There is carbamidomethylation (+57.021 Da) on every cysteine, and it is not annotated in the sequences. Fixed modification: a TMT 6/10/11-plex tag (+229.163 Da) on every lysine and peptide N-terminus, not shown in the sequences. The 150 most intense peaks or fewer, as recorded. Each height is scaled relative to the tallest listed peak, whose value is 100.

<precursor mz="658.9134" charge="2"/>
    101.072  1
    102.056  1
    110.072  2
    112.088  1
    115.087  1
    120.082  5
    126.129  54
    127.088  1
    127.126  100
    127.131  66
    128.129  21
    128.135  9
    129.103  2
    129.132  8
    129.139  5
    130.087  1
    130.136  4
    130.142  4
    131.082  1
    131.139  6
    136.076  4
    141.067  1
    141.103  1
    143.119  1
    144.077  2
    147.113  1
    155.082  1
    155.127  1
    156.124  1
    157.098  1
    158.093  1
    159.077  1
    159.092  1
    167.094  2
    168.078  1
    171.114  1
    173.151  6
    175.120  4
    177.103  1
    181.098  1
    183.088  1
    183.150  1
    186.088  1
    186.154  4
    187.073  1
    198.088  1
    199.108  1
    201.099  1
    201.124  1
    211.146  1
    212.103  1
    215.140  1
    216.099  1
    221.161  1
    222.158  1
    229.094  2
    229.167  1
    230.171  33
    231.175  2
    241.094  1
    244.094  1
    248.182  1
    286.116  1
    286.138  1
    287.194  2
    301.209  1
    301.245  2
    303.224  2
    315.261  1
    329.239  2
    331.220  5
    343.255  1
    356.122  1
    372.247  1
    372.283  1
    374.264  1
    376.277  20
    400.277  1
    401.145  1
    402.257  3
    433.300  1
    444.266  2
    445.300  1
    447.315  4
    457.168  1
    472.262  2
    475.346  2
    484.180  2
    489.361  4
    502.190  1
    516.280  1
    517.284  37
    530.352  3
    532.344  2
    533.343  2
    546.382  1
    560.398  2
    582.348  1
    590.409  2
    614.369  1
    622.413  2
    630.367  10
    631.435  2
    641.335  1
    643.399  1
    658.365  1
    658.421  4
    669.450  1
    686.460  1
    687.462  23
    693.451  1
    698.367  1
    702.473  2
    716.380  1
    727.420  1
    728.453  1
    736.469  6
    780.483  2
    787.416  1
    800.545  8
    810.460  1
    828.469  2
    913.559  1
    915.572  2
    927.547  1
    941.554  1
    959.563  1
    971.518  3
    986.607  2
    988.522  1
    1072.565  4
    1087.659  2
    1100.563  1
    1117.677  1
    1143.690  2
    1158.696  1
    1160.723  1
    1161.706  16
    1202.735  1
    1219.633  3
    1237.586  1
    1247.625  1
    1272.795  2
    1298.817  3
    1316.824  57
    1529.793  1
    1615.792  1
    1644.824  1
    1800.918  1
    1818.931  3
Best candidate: TADIPTLK
Assignment confidence: near certain, 99%
Formula: C54[13C]8H107N11[15N]2O17 | Mass error: +0.4 ppm | Intensity explained: 74% | Backbone bonds with an ion: 7 of 7 | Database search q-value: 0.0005 | Order taken from the database: none
Peak labels: 126.129 [reporter], 127.126 [reporter], 127.131 [reporter], 128.129 [reporter], 128.135 [reporter], 129.132 [reporter], 129.139 [reporter], 130.136 [reporter], 130.142 [reporter], 131.139 [reporter], 230.171 [whole tag], 231.175 [whole tag iso1], 303.224 [a1], 331.220 [b1], 374.264 [a2], 376.277 [y1], 402.257 [b2], 489.361 [y2], 517.284 [b3], 590.409 [y3], 630.367 [b4], 669.450 [y4-H2O], 687.462 [y4], 727.420 [b5], 800.545 [y5], 810.460 [b6-H2O], 828.469 [b6], 913.559 [a7], 915.572 [y6], 941.554 [b7], 986.607 [y7], 1316.824 [prec]

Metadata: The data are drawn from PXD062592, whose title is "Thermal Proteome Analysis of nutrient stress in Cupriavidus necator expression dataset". In terms of species, the sample is from Cupriavidus necator H16. Conditions of this sample: strain: H16; material: cells. The sample was digested using trypsin. Data acquired on Q Exactive. Charge deconvolution was applied to those fragments whose charge was readable.